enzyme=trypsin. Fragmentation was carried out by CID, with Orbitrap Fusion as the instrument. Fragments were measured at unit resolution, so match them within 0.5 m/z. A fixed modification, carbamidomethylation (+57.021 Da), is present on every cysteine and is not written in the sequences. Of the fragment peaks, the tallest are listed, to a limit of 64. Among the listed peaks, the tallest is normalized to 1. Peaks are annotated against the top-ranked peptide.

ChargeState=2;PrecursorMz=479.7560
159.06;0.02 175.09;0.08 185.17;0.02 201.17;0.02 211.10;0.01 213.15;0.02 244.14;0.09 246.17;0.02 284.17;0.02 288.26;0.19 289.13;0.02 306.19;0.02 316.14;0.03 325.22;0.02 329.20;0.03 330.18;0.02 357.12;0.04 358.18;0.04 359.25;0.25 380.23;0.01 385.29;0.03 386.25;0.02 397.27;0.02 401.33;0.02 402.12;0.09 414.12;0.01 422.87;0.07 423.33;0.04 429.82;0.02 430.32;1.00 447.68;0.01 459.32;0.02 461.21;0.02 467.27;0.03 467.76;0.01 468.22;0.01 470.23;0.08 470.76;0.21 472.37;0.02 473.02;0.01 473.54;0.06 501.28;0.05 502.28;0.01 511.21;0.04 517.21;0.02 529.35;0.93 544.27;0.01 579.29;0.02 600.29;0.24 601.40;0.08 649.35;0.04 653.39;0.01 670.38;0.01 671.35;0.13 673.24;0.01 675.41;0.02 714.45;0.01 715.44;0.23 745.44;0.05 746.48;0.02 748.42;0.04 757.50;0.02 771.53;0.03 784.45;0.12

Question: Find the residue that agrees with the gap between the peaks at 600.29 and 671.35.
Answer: For a gap of 71.06, the match is alanine (A), with residue mass 71.04.

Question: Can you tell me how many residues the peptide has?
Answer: Length: 9 residues.

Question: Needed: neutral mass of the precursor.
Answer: 957.497 Da, the result of (m/z minus 1.00728) times 2.

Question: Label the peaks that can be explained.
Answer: 175.09 y1 +R, 288.26 y2 +L, 359.25 y3 +A, 430.32 y4 +A, 529.35 y5 +V, 715.44 y6 +W, 422.87 y7^2 +E, 244.14 b3 +GGE, 600.29 b6 +WVA, 671.35 b7 +A, 784.45 b8 +L, 511.21 b5-H2O, 402.12 a4, 501.28 a5, 470.76 precursor-H2O^2, 601.40 b6 M+1

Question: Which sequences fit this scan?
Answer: GGEWVAALR
ID confidence: 0.99

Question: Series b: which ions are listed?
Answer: b3, b6, b7 and b8.